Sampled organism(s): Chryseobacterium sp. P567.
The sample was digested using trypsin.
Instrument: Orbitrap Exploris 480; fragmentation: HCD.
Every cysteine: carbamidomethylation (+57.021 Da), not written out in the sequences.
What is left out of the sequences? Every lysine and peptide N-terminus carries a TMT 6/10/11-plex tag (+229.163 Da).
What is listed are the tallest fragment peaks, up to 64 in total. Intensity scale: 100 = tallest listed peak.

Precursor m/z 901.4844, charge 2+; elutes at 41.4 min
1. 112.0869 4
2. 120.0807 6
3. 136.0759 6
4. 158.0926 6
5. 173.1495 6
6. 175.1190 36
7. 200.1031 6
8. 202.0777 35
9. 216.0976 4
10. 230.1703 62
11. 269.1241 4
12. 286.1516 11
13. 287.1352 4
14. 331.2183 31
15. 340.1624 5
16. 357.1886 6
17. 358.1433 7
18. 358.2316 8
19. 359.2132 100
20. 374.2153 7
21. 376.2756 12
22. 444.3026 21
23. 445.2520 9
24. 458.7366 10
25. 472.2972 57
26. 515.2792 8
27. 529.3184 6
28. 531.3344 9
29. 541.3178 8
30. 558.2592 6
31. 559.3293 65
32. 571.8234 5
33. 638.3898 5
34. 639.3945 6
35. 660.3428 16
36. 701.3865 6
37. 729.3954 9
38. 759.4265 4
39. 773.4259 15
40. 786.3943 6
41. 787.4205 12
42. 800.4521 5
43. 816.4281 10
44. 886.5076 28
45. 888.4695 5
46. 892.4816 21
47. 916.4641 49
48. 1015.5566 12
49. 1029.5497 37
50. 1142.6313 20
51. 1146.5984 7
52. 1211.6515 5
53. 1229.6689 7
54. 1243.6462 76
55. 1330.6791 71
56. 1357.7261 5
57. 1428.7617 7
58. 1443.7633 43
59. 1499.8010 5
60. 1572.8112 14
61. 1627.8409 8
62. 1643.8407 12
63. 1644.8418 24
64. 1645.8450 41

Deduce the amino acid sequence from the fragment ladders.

At charge 2+, a precursor m/z of 901.4844 gives a neutral mass of 1800.954 Da.

y fragments, read from the C-terminus, starting with one water and one proton (19.018):
y1 175.1190: +156.1012 = R
y3 374.2153: +199.0963 = a mass that would fit A + Q
y4 445.2520: +71.0367 = A
y6 660.3428: +215.0908 = a mass that would fit N + T, or Q + S
y7 773.4259: +113.0831 = L/I
y8 886.5076: +113.0817 = L/I
y9 1015.5566: +129.0490 = E
y10 1146.5984: +131.0418 = M
y11 1243.6462: +97.0478 = P
y12 1330.6791: +87.0329 = S
y13 1443.7633: +113.0842 = L/I
Mass difference, last y ion to MH+: 358.20 = E with the terminal +229.16

b series, N-terminal end first, starting from the mass of a proton (1.007):
b1 359.2132: +358.2059 = E with the terminal +229.16
b2 472.2972: +113.0840 = L/I
b3 559.3293: +87.0321 = S
b5 787.4205: +228.0912 = a mass that would fit D + L/I, or E + V, or M + P, or N + N
b6 916.4641: +129.0436 = E
b7 1029.5497: +113.0856 = L/I
b8 1142.6313: +113.0816 = L/I
b9 1229.6689: +87.0376 = S
b10 1357.7261: +128.0572 = Q
b11 1428.7617: +71.0356 = A
b12 1499.8010: +71.0393 = A
From the final b ion to the whole peptide (MH+ minus water): 284.15 = a mass that would fit Q + R

Joining the ladders at b 1499.8010 and y 175.1190: 128.05 = Q

Matched peptide: EISPMEIISQAAQR. Calculated mass: 1800.961 Da. Caveat: nothing in these steps tells L from I.

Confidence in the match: 0.99
What each peak is:
  175.1190 y1
  374.2153 y3
  445.2520 y4
  660.3428 y6
  773.4259 y7
  886.5076 y8
  1015.5566 y9
  1146.5984 y10
  1243.6462 y11
  1330.6791 y12
  1443.7633 y13
  359.2132 b1
  472.2972 b2
  559.3293 b3
  787.4205 b5
  916.4641 b6
  1029.5497 b7
  1142.6313 b8
  1229.6689 b9
  1357.7261 b10
  1428.7617 b11
  1499.8010 b12
  158.0926 y1-17
  286.1516 y2-17
  357.1886 y3-17
  541.3178 b3-18
  1211.6515 b9-18
  331.2183 a1
  444.3026 a2
  531.3344 a3
  759.4265 a5
  888.4695 a6
  892.4816 parent-18^2+
  200.1031 int. QA
  216.0976 int. SQ
  269.1241 int. SQA-18
  287.1352 int. SQA
  358.1433 int. PME
  112.0869 Imm-R-17
  230.1703 intact tag